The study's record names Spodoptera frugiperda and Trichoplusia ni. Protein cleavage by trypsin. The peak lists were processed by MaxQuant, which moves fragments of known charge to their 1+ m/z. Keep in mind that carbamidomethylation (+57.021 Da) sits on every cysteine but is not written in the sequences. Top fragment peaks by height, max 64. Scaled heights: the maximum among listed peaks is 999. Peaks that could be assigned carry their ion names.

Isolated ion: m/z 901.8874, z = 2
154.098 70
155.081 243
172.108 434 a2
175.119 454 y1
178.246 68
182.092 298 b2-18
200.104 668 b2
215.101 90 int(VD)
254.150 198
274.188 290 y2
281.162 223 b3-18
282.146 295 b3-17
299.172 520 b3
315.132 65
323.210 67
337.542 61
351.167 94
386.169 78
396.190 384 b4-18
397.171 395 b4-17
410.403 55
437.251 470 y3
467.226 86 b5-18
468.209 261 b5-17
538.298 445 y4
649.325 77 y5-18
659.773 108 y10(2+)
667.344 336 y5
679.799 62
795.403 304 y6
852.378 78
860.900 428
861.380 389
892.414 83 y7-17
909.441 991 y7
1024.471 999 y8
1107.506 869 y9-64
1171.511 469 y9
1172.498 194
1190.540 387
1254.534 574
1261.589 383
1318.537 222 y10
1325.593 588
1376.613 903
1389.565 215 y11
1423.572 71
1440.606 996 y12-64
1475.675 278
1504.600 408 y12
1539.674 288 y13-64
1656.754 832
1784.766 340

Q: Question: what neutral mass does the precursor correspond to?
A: 1801.760 Da; that is (m/z − 1.00728) times 2.

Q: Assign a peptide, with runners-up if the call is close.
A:
* QAVDAM(+15.99)M(+15.99)DNQETYVR 99%